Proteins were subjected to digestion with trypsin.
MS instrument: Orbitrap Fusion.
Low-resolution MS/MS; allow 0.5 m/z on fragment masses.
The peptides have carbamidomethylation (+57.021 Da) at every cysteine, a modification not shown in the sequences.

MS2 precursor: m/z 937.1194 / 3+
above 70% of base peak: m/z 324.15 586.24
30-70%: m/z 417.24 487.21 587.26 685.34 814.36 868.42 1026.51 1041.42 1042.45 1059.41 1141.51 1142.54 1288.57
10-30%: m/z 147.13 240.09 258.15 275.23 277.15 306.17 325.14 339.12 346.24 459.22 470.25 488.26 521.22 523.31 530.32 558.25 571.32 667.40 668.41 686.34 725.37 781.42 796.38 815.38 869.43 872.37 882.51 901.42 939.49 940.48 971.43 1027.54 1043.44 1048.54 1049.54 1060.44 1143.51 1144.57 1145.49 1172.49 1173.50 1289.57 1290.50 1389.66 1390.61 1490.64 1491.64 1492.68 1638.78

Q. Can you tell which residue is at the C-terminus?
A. That is lysine (K).

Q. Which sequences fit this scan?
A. DAHYVVESTGLFTTFDSASNHLAAGAK (99%)

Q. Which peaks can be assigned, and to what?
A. y1 = 147.13, y3-NH3 = 258.15, y3 = 275.23, b3-H2O = 306.17, b3 = 324.15, y4 = 346.24, y5 = 417.24, a4 = 459.22, y10 2+ = 470.25, b4 = 487.21, b4 M+1 = 488.26, y6 = 530.32, a5 = 558.25, y12 2+ = 571.32, b5 = 586.24, b5 M+1 = 587.26, y7 = 667.40, b6 = 685.34, b6 M+1 = 686.34, y8 = 781.42, b7-H2O = 796.38, b7 = 814.36, b7 M+1 = 815.38, y9 = 868.42, y9 M+1 = 869.43, b8 = 901.42, y10 = 939.49, y10 M+1 = 940.48, b18 2+ = 971.43, y11 = 1026.51, y11 M+1 = 1027.54, b10-H2O = 1041.42, b10-H2O M+1 = 1042.45, b10 = 1059.41, b10 M+1 = 1060.44, y12 = 1141.51, y12 M+1 = 1142.54, b11 = 1172.49, y13 = 1288.57, y13 M+1 = 1289.57, y14 = 1389.66, y14 M+1 = 1390.61, y15 = 1490.64